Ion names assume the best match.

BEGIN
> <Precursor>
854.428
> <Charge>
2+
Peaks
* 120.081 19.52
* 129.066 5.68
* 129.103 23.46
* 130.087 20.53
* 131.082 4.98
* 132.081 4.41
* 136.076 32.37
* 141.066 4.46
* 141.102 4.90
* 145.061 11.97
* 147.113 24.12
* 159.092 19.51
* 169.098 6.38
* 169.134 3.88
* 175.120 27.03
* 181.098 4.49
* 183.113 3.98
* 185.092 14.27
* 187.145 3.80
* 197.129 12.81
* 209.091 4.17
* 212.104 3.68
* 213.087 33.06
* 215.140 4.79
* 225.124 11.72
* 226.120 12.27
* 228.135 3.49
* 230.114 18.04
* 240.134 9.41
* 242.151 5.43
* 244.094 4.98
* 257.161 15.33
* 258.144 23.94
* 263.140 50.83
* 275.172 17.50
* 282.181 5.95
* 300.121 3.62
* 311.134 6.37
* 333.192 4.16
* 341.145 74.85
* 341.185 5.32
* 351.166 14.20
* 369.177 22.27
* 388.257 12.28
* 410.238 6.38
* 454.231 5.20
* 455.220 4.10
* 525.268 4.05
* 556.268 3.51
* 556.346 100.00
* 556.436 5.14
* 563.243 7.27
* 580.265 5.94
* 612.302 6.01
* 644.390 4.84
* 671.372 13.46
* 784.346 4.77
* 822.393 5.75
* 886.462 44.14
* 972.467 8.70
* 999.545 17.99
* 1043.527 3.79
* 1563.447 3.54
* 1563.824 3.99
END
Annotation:
y1-H2O	129.103
y1-NH3	130.087
y1	147.113
a2	197.129
b2	225.124
y2-H2O	257.161
y2-NH3	258.144
y2	275.172
int(PAL)	282.181
int(SPD)	300.121
int(PDQ)	341.145
b4-H2O	351.166
b4	369.177
y3	388.257
int(PALQ)	410.238
int(PDQL)	454.231
y5	556.346
b6-H2O	563.243
y6	671.372
b8	822.393
y8	886.462
y9	999.545
Leading candidate: (-17.03)-QLGSPDQLSQDPALQK 0.99
Modifications: cyclisation to pyroglutamate on the N-terminus; Molecular formula: C73H118N20O27; Matched intensity: 55%; From protein: Coatomer subunit alpha (SMACR_03535, A0A8S8ZZB5); Residues: 1070-1085; Protein's organism: Sordaria macrospora; Residues whose order the peaks leave open: Q1-L2, G3-S4, P5-Q7, S9-Q10, P12-A13

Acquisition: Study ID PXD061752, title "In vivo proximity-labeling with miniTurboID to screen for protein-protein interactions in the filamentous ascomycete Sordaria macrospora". The material is from Sordaria macrospora. Sample conditions: material: mycelium, biotin affinity-enriched proteins; medium: Biomalt maize medium. The digest was prepared with trypsin. Spectra were acquired on Q Exactive HF. Where isotope peaks gave a fragment's charge, it was converted to its singly charged m/z.